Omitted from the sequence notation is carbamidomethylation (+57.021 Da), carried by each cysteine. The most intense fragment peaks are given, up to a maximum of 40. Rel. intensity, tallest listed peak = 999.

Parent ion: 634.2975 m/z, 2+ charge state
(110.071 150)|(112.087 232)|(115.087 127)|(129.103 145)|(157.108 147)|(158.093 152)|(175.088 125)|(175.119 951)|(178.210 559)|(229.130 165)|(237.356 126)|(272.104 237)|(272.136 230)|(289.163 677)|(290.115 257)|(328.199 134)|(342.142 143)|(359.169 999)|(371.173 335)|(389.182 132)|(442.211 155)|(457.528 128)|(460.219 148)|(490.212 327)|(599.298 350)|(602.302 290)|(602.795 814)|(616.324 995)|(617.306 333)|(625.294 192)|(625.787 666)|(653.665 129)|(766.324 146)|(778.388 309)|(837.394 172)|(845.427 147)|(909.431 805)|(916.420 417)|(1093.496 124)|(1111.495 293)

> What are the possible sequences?
  RSDM[+15.9949]PYVNNR (probable)

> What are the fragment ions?
m/z 175.119: y1
m/z 289.163: y2
m/z 909.431: y7
m/z 1111.495: y9
m/z 359.169: b3
m/z 766.324: b6
m/z 1093.496: b9
m/z 157.108: y1-H2O
m/z 158.093: y1-NH3
m/z 272.136: y2-NH3
m/z 845.427: y7-CH4SO
m/z 342.142: b3-NH3
m/z 442.211: b4-CH4SO
m/z 602.302: parent-CH4SO++
m/z 625.294: parent-H2O++
m/z 625.787: parent-NH3++
m/z 112.087: imm R-NH3

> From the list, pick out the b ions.
b3, b6 and b9.

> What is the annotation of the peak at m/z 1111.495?
The identity of the m/z 1111.495 peak is y9: the last 9 residues (SDMPYVNNR), charge 1+.

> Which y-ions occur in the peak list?
y1, y2, y7 and y9.